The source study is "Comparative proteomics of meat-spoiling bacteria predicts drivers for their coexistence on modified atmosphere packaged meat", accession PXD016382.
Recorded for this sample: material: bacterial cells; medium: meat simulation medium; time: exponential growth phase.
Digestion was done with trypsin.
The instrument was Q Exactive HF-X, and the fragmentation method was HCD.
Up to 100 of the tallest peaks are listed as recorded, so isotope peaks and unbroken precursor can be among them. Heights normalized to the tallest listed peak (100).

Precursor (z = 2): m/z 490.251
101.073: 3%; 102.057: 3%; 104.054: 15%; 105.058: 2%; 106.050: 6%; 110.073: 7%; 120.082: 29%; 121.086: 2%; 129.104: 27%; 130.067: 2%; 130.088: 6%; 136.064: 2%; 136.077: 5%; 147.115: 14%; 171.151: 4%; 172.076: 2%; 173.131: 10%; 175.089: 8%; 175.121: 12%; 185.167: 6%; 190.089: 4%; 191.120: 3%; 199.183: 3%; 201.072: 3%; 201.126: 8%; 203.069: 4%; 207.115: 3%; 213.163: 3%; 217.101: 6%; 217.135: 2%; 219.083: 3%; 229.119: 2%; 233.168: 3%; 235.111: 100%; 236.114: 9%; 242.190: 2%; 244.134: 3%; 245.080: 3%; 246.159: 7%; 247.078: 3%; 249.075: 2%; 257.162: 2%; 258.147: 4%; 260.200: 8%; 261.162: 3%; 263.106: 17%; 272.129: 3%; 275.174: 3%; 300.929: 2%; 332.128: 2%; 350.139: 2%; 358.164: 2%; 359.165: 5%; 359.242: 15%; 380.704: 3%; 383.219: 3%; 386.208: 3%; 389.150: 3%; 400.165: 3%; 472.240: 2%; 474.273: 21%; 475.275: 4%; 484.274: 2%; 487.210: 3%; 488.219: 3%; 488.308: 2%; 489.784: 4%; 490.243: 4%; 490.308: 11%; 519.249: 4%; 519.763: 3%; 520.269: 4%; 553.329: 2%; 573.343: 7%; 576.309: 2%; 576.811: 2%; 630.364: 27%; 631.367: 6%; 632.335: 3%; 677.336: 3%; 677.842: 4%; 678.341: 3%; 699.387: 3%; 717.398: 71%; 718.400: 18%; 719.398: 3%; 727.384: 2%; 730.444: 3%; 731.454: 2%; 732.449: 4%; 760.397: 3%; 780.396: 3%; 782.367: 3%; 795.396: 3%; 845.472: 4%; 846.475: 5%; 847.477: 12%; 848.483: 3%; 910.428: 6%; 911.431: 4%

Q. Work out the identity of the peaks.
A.
- y1, 175.121
- y2, 246.159
- y3, 359.242
- y4, 474.273
- y5, 573.343
- y6, 630.364
- y7, 717.398
- b2, 263.106
- b3, 350.139
- y7-H2O, 699.387
- b3-H2O, 332.128
- b4-H2O, 389.150
- a2, 235.111
- internal DI, 229.119
- internal SGV, 244.134
- internal GVD, 272.129
- immonium F, 120.082
- immonium F isotope, 121.086
- a2 isotope, 236.114
- y4 isotope, 475.275
- y6 isotope, 631.367
- y7 isotope, 718.400
- y7 2nd isotope, 719.398

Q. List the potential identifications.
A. DFSGVDIAR (prob. 99%)
Likely also present: ISDIKDYLDEQK/3 at m/z 489.59, with y1 147.115, b2 201.126, y2 275.174, y4 519.249, y5 632.335, y6 795.396, y7 910.428